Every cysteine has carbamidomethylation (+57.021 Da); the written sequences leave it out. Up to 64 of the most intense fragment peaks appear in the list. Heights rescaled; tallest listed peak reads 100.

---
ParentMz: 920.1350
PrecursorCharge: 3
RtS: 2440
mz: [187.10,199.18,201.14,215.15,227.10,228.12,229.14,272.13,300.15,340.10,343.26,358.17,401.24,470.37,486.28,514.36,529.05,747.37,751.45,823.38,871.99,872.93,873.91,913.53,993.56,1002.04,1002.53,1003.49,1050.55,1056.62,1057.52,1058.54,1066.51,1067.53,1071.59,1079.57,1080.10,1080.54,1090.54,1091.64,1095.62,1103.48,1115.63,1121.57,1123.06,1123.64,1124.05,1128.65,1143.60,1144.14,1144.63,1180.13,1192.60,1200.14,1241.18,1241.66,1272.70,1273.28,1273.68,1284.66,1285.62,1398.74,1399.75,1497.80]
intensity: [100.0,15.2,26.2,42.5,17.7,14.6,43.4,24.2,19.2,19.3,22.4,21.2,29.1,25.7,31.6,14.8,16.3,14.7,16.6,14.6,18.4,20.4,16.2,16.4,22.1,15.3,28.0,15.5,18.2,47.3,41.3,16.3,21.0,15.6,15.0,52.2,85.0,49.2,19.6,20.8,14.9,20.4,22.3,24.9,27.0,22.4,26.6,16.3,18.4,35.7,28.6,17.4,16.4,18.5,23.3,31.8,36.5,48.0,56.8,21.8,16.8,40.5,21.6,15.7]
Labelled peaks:
y6++: 358.17
y9 +PED: 1056.62
y9++: 529.05
y14++: 823.38
y17++ +END: 1002.04
y18++ +E: 1066.51
y19++ +L: 1123.06
y22++ +GEI: 1272.70
b2 +TI: 215.15
b3 +G: 272.13
b4 +E: 401.24
b5 +I: 514.36
b20++: 1143.60
y2-NH3: 229.14
a2: 187.10
Peptide call: TIGEILEENDLKAEM(+15.99)PEDLENIVK (90%)
Elemental formula: C118H196N28O45S
Theoretical neutral mass: 2757.3630 Da
Error: +7.3 ppm
Bonds covered: 10 of 23
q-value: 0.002
Source protein: Small ribosomal subunit protein uS15 (rps15, A9A4V0)
Organism: Nitrosopumilus maritimus
Measured neutral mass: 2757.383 Da
Residues whose order the peaks leave open: T1-I2, E8-D10, L11-M15, P16-D18, L19-E20, N21-K24

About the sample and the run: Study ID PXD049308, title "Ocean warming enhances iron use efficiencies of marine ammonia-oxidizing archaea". Sample: Nitrosopumilus maritimus SCM1. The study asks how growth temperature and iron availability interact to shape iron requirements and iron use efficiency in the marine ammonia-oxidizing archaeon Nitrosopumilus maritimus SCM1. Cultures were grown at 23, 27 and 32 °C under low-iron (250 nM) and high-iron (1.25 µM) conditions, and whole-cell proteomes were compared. Recorded for this sample: strain: SCM1; material: whole cells; medium: trace metal clean medium with 1 mM ammonia. Proteolytic enzyme: trypsin. Spectrometer: Orbitrap Fusion. Fragment masses are of low resolution, good to about 0.5 m/z.